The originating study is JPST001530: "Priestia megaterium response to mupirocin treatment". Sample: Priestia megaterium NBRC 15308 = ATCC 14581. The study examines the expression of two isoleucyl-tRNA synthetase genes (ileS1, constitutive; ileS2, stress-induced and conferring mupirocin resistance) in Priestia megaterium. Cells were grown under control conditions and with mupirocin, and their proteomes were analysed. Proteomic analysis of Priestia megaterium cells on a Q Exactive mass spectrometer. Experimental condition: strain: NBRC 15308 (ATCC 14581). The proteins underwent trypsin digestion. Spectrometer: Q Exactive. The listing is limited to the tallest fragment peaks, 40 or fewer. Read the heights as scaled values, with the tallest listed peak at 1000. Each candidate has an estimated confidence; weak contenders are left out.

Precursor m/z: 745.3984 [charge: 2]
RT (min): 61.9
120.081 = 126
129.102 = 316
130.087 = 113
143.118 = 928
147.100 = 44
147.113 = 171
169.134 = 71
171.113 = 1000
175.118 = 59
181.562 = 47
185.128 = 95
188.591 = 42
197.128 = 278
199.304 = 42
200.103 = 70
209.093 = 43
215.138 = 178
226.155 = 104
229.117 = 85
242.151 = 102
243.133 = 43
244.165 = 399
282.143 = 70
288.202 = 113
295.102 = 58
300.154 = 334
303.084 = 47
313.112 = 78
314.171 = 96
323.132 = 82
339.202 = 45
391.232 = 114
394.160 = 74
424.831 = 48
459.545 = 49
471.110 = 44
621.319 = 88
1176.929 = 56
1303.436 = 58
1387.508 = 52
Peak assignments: {"y1 +K": 147.113, "y2 +P": 244.165, "y3 +F": 391.232, "y5 +TE": 621.319, "b2 +AV": 171.113, "b3 +E": 300.154, "y1-H2O": 129.102, "y1-NH3": 130.087, "y2-H2O": 226.155, "b3-H2O": 282.143, "a2": 143.118, "internal IA": 185.128, "internal AQ": 200.103, "internal EI-CO": 215.138, "internal VE": 229.117, "internal EI": 243.133, "internal EIA": 314.171, "imm F": 120.081}
Shortlist:
1) AVEIAQSAVTEFPK: good, 90%
Modifications: none
Molecular formula: C67H108N16O22
Precursor mass error: -0.1 ppm
Share of listed intensity explained: 74%
Bond coverage: 6 of 13
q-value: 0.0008
Protein: Protein nucleotidyltransferase YdiU (ydiU, A0A0B6ATU0)
Location: 319-332
Organism: Priestia megaterium
Precursor neutral mass: 1488.782 Da
Stretches of unproven order: A1-V2, I4-V9, T10-E11